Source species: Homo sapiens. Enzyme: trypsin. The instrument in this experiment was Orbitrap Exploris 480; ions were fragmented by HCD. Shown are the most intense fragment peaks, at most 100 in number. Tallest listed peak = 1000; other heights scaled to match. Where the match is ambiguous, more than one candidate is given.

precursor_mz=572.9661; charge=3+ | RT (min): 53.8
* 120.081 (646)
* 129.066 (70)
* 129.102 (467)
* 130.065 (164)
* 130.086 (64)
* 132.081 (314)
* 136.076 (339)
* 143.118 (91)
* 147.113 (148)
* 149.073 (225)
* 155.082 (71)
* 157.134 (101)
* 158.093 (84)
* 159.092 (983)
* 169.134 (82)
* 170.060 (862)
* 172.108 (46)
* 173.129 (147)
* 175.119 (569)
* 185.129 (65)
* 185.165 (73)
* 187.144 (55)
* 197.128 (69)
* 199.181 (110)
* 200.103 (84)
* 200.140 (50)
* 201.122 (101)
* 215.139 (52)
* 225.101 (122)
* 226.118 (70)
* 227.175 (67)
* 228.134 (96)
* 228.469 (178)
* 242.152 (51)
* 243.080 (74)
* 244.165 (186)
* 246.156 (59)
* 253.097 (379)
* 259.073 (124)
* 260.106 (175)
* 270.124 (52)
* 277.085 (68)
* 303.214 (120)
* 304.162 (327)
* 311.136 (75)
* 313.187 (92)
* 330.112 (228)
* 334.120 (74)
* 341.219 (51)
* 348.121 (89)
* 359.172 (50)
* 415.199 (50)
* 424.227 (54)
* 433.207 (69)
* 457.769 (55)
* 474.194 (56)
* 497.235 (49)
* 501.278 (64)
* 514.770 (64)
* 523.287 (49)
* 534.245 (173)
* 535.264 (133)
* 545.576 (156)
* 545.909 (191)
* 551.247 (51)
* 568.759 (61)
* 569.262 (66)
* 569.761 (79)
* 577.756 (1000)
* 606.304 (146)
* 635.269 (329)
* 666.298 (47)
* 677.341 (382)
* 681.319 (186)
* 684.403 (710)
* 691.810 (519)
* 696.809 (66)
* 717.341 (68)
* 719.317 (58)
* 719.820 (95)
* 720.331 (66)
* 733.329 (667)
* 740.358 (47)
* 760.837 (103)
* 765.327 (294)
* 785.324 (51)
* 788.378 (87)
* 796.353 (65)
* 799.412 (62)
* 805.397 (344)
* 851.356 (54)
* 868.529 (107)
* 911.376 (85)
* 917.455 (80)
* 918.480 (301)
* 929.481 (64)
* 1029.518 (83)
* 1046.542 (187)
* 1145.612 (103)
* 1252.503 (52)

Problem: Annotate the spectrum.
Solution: y1-17 at 158.093, y1 at 175.119, b2-17 at 243.080, b2 at 260.106, y2 at 303.214, y9-18(2+) at 514.770, y4 at 535.264, y5 at 606.304, y6 at 677.341, y7-17 at 788.378, b7 at 799.412, y7 at 805.397, y8 at 918.480, y9-17 at 1029.518, y9 at 1046.542, y10 at 1145.612

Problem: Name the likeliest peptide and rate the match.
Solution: MQQALVQLQAACEKR (firm, 99%)

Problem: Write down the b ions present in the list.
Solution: b2 and b7.

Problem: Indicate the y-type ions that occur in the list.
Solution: y1, y2, y4, y5, y6, y7, y8, y9 and y10.

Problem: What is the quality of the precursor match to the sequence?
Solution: m/z (calc) = 572.9676; error = -2.7 ppm.

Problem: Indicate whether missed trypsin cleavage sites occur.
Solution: After K14; 1 in total.